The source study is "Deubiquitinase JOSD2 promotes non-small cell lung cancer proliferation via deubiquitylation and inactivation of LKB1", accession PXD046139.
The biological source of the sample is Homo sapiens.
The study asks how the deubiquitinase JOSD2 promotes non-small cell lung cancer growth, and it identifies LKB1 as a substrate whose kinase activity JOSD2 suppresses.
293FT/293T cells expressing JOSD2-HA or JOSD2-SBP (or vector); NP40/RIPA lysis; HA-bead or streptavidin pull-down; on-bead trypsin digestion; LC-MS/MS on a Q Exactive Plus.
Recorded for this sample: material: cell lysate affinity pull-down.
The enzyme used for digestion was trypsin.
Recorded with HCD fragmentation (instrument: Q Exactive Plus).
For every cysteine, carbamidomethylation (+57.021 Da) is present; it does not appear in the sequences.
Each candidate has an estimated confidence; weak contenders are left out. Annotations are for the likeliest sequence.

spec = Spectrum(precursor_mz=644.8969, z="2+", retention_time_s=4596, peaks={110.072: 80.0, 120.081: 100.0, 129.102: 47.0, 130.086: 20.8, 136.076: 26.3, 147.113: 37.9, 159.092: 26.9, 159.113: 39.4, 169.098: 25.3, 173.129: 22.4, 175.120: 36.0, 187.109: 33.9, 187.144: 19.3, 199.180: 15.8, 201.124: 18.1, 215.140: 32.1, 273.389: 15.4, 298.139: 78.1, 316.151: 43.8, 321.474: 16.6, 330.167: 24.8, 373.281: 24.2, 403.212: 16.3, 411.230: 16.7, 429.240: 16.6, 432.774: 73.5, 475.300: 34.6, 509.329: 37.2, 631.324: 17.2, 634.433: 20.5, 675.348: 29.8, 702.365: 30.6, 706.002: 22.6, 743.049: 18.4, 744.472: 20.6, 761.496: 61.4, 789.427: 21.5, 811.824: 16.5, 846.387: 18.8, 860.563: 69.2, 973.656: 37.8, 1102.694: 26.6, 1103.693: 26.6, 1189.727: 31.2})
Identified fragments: 120.08 (immonium F), 129.10 (y1-H2O), 130.09 (y1-NH3), 147.11 (y1), 159.11 (a2), 169.10 (b2-H2O), 187.11 (b2), 298.14 (b3-H2O), 316.15 (b3), 330.17 (int(SEL)), 373.28 (y3), 411.23 (b4-H2O), 429.24 (b4), 744.47 (y6-NH3), 761.50 (y6), 860.56 (y7), 973.66 (y8), 1102.69 (y9), 1103.69 (y9 isotope), 1189.73 (y10)
Top hit: VSELVQFLLIK
Probability: 99%
Explained intensity: 54%; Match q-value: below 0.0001; Source protein: Non-structural maintenance of chromosomes element 3 homolog (NSMCE3, Q96MG7); Organism: Homo sapiens; Precursor neutral mass: 1287.779 Da; Residues whose order the peaks leave open: Q6-L8